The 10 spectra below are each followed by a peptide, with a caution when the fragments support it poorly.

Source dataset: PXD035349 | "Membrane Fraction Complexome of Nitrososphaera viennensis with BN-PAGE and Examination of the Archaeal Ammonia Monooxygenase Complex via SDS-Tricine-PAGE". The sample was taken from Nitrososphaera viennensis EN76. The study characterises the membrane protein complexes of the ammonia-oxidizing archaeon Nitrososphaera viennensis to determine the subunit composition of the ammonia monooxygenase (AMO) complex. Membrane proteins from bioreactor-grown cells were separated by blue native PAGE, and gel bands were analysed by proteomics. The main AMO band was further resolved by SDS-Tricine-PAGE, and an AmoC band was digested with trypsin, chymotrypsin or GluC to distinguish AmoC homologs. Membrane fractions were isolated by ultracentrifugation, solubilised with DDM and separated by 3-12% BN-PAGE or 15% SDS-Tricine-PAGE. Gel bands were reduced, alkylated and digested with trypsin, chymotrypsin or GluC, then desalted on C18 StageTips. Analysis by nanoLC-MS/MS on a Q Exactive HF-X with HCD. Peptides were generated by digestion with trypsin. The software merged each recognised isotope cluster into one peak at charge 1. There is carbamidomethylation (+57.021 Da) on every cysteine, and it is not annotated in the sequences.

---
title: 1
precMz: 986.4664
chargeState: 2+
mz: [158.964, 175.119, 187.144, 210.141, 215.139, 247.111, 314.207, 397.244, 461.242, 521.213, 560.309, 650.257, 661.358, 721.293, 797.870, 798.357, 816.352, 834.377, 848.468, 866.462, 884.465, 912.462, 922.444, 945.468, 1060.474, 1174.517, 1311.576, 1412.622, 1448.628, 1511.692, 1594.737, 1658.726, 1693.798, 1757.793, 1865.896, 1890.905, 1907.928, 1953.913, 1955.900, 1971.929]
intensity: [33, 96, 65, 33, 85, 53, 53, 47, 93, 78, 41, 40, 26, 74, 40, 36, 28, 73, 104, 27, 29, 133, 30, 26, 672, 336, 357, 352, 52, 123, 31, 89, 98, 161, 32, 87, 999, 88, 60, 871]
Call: TIVM(ox)VTHNPELAEACDR 0.99
Molecular formula: C81H134N24O29S2; Measured neutral mass: 1970.918 Da; Stretches of unproven order: T1-I2, P9-E10, A14-D16
Annotated peaks:
y1	175.12
y4	521.21
y5	650.26
y6	721.29
y7	834.38
y9	1060.47
y10	1174.52
y11	1311.58
y12	1412.62
y13	1511.69
y14	1658.73
y15	1757.79
b2	215.14
b3	314.21
b4	461.24
b5	560.31
b6	661.36
b8	912.46
y14-CH4SO	1594.74
y15-CH4SO	1693.80
b4-CH4SO	397.24
b8-CH4SO	848.47
a2	187.14
a8	884.47
precursor	1971.93
VM(ox) internal	247.11

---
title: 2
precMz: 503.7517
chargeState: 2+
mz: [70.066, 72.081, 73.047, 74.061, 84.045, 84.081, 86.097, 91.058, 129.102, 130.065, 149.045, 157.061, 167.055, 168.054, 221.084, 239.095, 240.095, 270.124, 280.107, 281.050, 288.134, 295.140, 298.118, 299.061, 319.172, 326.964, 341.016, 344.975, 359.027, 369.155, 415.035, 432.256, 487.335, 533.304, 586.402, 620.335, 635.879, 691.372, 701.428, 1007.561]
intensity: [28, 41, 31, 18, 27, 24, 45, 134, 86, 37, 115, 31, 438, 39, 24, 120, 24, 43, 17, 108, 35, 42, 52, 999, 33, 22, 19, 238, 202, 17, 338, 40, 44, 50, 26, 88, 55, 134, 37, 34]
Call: EWASTLSGR 0.90
Molecular formula: C43H67N13O15; Measured neutral mass: 1005.489 Da; Stretches of unproven order: E1-W2, S7-R9
Annotated peaks:
y3	319.17
y4	432.26
y5	533.30
y6	620.34
y7	691.37
b2-H2O	298.12
b3-H2O	369.16
a2	288.13
immonium T	74.06
immonium E-H2O	84.05
immonium L/I	86.10

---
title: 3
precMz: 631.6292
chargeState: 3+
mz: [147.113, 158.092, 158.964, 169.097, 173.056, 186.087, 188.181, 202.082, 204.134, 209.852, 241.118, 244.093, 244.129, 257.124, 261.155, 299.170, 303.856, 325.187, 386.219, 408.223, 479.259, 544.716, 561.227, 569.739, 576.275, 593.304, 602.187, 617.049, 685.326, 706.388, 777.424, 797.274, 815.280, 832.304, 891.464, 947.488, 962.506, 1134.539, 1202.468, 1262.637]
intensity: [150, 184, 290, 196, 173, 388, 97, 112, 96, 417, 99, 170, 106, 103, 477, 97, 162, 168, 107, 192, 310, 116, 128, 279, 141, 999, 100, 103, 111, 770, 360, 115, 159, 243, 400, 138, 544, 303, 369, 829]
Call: GDANSTDNGVANAINAFNK 0.99
Molecular formula: C77H121N25O31; Measured neutral mass: 1891.866 Da; Stretches of unproven order: G1-D2, N4-G9
Annotated peaks:
y1	147.11
y2	261.16
y3	408.22
y4	479.26
y5	593.30
y6	706.39
y7	777.42
y8	891.46
y9	962.51
b2	173.06
b3	244.09
b9	832.30
y2-NH3	244.13
y5-NH3	576.28
b9-NH3	815.28
AN-CO internal	158.09
AN internal	186.09
NS internal	202.08
ANA internal	257.12
NAI internal	299.17

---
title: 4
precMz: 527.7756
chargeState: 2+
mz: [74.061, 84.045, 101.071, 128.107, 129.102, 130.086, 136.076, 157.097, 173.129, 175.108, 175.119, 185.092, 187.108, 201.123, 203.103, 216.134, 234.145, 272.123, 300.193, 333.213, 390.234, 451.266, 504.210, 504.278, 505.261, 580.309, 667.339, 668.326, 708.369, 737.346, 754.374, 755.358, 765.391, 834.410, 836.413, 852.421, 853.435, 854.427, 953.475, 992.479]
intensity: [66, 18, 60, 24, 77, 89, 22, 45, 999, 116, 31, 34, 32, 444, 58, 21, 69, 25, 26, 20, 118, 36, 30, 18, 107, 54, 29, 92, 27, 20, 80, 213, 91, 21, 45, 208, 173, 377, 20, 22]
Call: LSSM(ox)VKAM(ox)R 0.25
Measured neutral mass: 1053.537 Da
Annotated peaks:
y1	175.12
y7	854.43
b2	201.12
y7-H2O	836.41
a2	173.13

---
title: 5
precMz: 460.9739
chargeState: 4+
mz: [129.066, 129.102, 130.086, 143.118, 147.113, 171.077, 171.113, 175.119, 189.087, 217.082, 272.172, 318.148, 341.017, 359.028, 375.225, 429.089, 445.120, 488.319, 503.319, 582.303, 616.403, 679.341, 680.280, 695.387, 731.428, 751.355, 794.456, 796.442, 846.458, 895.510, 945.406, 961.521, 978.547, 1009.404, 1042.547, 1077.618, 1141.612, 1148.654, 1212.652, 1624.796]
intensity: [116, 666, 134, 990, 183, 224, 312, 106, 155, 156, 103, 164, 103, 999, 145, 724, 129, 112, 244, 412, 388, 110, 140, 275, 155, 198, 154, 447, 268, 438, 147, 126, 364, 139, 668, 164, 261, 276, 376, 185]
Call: TDGGFRM(ox)DVDDIKVEK 0.90
Molecular formula: C77H125N21O29S; Measured neutral mass: 1839.866 Da; Stretches of unproven order: T1-D2, G3-V9, V14-E15
Annotated peaks:
y1	147.11
y3	375.23
y4	503.32
y5	616.40
y6	731.43
y7	846.46
y14	1624.80
b2	217.08
y1-H2O	129.10
y1-NH3	130.09
y9-H2O	1042.55
a2	189.09

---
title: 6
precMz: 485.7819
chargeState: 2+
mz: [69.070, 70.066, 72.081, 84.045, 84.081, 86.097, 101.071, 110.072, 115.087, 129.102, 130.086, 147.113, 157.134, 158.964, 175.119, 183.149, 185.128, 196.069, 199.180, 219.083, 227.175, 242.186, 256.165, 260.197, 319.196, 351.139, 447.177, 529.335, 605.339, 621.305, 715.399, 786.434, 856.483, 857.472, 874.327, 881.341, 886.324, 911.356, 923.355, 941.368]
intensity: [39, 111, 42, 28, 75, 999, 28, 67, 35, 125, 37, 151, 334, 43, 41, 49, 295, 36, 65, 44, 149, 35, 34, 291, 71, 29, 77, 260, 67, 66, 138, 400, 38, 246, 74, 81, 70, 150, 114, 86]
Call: IAAGEPLTAK 0.99
Molecular formula: C43H75N11O14; Measured neutral mass: 969.549 Da; Stretches of unproven order: G4-E5, P6-L7, T8-A9
Annotated peaks:
y1	147.11
y3	319.20
y5	529.34
y7	715.40
y8	786.43
y9	857.47
b2	185.13
b3	256.17
y1-H2O	129.10
y1-NH3	130.09
a2	157.13
immonium P	70.07
immonium E-H2O	84.05
immonium K-NH3	84.08
immonium L/I	86.10

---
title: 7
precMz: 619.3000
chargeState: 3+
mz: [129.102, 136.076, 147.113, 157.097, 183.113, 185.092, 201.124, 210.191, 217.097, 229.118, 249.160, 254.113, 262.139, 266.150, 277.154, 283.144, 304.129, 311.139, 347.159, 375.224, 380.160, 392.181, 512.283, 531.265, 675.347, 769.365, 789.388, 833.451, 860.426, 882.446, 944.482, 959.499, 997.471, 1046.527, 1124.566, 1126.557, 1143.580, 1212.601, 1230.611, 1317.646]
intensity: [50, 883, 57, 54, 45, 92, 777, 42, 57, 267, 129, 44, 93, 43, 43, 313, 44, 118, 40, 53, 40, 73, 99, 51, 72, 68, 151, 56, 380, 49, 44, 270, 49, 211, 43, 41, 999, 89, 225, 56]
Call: DLYFSSPSVANYHIDK 0.99
Molecular formula: C85H122N20O27; Measured neutral mass: 1854.878 Da; Stretches of unproven order: D1-L2
Annotated peaks:
y1	147.11
y2	262.14
y3	375.22
y4	512.28
y5	675.35
y6	789.39
y7	860.43
y8	959.50
y9	1046.53
y10	1143.58
y11	1230.61
y12	1317.65
b2	229.12
b3	392.18
y1-H2O	129.10
y10-NH3	1126.56
y11-H2O	1212.60
a2	201.12
SP-CO internal	157.10
SP internal	185.09
LY-CO internal	249.16
LY internal	277.15
YF-CO internal	283.14
YF internal	311.14
immonium Y	136.08

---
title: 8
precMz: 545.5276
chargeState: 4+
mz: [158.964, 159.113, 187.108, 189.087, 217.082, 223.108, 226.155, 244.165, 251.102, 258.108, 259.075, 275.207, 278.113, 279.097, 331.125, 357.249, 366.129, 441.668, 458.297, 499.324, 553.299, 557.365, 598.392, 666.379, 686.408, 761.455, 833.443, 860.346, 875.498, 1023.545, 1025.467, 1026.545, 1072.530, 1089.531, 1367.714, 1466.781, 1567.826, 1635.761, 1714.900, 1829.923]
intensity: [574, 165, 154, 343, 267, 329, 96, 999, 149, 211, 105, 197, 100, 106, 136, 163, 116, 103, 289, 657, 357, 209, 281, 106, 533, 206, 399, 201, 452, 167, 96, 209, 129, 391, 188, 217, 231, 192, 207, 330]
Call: VSYDFTVTDKSGNVIYDKK 0.99
Molecular formula: C98H151N23O33; Measured neutral mass: 2178.081 Da; Stretches of unproven order: V1-S2, T8-K10, S11-V14, Y16-D17
Annotated peaks:
y2	275.21
y4	553.30
y5	666.38
y9	1023.55
y12	1367.71
y13	1466.78
y14	1567.83
y15	1714.90
y16	1829.92
b2	187.11
a2	159.11
SYD internal	366.13

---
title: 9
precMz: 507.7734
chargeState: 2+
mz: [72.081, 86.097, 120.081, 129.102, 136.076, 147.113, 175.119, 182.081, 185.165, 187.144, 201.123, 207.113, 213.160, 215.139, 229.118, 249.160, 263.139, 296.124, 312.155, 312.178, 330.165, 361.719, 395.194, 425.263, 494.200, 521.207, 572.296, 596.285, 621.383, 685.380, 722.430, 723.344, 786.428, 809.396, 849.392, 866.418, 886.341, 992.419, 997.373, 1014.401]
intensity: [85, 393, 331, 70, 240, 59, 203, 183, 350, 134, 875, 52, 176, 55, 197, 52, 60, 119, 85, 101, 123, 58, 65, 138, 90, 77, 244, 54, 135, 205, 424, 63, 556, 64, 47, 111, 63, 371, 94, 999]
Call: DITLM(ox)IHR 0.99
Molecular formula: C43H75N13O13S; Measured neutral mass: 1013.532 Da; Stretches of unproven order: D1-I2
Annotated peaks:
y1	175.12
y2	312.18
y3	425.26
y4	572.30
y5	685.38
y6	786.43
b2	229.12
b3	330.17
y5-CH4SO	621.38
y6-CH4SO	722.43
b3-H2O	312.16
a2	201.12
immonium L/I	86.10

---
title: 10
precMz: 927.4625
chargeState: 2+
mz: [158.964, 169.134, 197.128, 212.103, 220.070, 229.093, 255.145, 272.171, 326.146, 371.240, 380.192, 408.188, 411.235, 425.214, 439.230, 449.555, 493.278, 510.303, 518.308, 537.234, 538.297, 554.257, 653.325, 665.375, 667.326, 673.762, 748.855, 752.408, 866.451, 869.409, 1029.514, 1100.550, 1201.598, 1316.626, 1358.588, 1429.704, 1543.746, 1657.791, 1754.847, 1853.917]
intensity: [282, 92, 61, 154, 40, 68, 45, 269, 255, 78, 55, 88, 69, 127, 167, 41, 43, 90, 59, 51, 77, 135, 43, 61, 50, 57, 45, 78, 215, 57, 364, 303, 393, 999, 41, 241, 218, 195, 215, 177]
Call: VPNNIDTAYNSFFVPR 0.99
Molecular formula: C85H124N22O25; Measured neutral mass: 1852.910 Da; Stretches of unproven order: P15-R16
Annotated peaks:
y2	272.17
y3	371.24
y4	518.31
y5	665.38
y6	752.41
y7	866.45
y8	1029.51
y9	1100.55
y10	1201.60
y11	1316.63
y12	1429.70
y13	1543.75
y14	1657.79
y15	1754.85
b2	197.13
b4	425.21
b5	538.30
b6	653.33
y2-NH3	255.15
y15-NH3^2	869.41
b4-NH3	408.19
a2	169.13
a5	510.30
precursor	1853.92
PN internal	212.10
NN internal	229.09
PNN internal	326.15
PNNI internal	439.23
PNNID internal	554.26